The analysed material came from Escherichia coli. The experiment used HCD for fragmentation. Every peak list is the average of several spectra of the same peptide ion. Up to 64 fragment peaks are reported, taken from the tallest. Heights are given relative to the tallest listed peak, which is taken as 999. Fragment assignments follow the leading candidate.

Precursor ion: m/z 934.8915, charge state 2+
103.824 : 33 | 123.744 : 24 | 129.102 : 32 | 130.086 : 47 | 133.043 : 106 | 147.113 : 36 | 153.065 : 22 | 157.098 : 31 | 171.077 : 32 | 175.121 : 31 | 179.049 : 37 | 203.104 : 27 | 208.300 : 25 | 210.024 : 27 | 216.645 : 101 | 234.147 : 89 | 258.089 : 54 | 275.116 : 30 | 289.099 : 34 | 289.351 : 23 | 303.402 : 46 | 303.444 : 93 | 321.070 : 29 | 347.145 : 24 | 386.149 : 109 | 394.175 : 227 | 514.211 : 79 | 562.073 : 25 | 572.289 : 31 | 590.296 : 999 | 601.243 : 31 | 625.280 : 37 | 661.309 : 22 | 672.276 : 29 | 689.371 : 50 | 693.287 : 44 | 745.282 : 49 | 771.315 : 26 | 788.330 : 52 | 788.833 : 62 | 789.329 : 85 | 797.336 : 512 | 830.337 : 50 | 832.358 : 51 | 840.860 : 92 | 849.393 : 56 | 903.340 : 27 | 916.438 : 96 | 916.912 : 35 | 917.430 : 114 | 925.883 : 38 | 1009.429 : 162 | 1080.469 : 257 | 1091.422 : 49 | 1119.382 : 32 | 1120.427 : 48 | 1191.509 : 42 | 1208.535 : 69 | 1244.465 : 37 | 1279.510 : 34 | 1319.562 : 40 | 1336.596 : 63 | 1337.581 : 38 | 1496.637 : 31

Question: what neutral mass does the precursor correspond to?
It is 1867.768 Da, since (m/z − 1.00728) × 2 gives that value.

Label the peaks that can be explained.
147.113: y1, 234.147: y2, 394.175: y3, 590.296: y5, 689.371: y6, 849.393: y7, 1009.429: y8, 1080.469: y9, 1208.535: y10, 1336.596: y11, 1496.637: y12, 797.336: y13^2+, 840.860: y14^2+, 789.329: b7, 1279.510: b11, 129.102: y1-18, 130.086: y1-17, 572.289: y5-18, 832.358: y7-17, 1191.509: y10-17, 1319.562: y11-17, 788.330: y13-18^2+, 788.833: y13-17^2+, 171.077: b2-18, 771.315: b7-18, 925.883: precursor-18^2+, 258.089: int. PC[Carbamidomethyl], 289.099: int. C[Carbamidomethyl]Q, 321.070: int. C[Carbamidomethyl]C[Carbamidomethyl], 347.145: int. VC[Carbamidomethyl]S, 386.149: int. PC[Carbamidomethyl]Q, 514.211: int. PC[Carbamidomethyl]QQ, 745.282: int. PC[Carbamidomethyl]QQAC[Carbamidomethyl], 133.043: imm C(cam), 1337.581: y11 M+1

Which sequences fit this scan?
TSSPC[Carbamidomethyl]QQAC[Carbamidomethyl]C[Carbamidomethyl]VPVC[Carbamidomethyl]SK [99%]

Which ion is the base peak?
It is y5 at m/z 590.296: the last 5 residues (PVCSK), charge 1+.

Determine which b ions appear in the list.
b7 and b11.